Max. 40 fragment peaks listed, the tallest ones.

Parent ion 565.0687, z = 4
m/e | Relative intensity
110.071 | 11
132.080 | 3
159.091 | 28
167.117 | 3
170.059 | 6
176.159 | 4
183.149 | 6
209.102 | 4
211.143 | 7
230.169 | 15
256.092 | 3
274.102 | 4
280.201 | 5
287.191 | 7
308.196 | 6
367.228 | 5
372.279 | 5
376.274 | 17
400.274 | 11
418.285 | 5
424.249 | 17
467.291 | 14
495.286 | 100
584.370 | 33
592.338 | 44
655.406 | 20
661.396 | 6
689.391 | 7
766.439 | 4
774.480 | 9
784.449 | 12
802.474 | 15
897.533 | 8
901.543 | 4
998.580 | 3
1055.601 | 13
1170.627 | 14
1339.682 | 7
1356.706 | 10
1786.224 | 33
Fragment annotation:
mz,ion
376.27,y1
584.37,y3
655.41,y4
784.45,y5
897.53,y6
998.58,y7
1055.60,y8
1170.63,y9
1356.71,y10
367.23,b1
424.25,b2
495.29,b3
592.34,b4
689.39,b5
802.47,b6
901.54,b7
766.44,y5-H2O
1339.68,y10-NH3
467.29,a3
661.40,a5
774.48,a6
183.15,int PL-CO
209.10,int AH
211.14,int PL
256.09,int DGT-H2O
274.10,int DGT
308.20,int PPL
110.07,immonium H
159.09,immonium W
230.17,cleaved tag
ID: (tmt)-HGAPPLVWDGTLEAHAK(tmt) (confidence 99%)
Chemical formula: C98[13C]8H163N25[15N]2O27
Precursor error: +1.6 ppm
Bonds covered: 15 of 16
Measured neutral mass: 2256.246 Da
Order taken from the database: H15-A16

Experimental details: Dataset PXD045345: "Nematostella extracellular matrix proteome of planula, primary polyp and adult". The sample under study is from Nematostella vectensis. Sample details: material: decellularized mesoglea (extracellular matrix). Digestion was done with trypsin. Measurements were performed with Q Exactive as the instrument.